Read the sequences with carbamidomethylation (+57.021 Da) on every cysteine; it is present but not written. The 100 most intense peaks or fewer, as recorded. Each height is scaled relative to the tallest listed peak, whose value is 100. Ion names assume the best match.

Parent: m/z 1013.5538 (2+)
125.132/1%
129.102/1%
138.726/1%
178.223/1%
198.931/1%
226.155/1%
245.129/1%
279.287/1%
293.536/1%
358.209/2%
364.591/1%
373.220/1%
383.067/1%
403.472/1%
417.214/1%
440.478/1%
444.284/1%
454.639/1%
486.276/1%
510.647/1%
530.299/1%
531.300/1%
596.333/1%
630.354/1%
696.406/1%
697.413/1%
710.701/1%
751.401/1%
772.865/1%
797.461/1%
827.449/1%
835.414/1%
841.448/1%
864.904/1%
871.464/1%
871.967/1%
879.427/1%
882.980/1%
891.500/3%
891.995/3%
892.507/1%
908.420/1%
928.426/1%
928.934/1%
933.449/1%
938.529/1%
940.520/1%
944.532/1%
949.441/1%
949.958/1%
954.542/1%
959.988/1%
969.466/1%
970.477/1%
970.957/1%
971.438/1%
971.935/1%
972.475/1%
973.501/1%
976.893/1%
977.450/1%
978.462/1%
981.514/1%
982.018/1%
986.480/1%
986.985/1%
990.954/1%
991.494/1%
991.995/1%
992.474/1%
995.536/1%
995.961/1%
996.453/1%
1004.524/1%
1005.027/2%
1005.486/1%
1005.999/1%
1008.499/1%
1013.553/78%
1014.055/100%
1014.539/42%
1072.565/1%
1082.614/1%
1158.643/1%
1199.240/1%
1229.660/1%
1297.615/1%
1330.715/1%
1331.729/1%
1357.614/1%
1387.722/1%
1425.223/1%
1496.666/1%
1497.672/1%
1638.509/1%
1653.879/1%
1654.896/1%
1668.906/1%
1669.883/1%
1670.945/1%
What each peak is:
| m/z | ion |
|---|---|
| 358.209 | y3 |
| 486.276 | y4 |
| 696.406 | y6 |
| 797.461 | y7 |
| 944.532 | y8 |
| 1072.565 | y9 |
| 1653.879 | y14 |
| 827.449 | y14++ |
| 891.500 | y15++ |
| 245.129 | b2 |
| 373.220 | b3 |
| 841.448 | b7 |
| 954.542 | b8 |
| 1229.660 | b10 |
| 1330.715 | b11 |
| 1668.906 | b14 |
| 940.520 | b16++ |
| 129.102 | y1-H2O |
| 882.980 | y15-NH3++ |
| 1013.553 | prec++ |
| 697.413 | y6 isotope |
| 891.995 | y15++ isotope |
| 1014.055 | prec++ isotope |
| 1331.729 | b11 isotope |
| 1654.896 | y14 isotope |
Proposed sequence: FPKPELEIQFTPLQPNK
Confidence: confident
Formula: C96H148N22O26
Calculated mass: 2025.0935 Da
Precursor error: -0.2 ppm
Intensity explained: 74%
Order not fixed by the main ion series: F1-P2, P4-E7, P12-L13, P15-N16

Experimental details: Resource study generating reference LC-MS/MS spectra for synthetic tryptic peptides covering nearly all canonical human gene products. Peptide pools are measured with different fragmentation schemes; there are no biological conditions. Conditions of this sample: run type: standard. Which fragmentation method? HCD. The sample consists of synthetic peptides.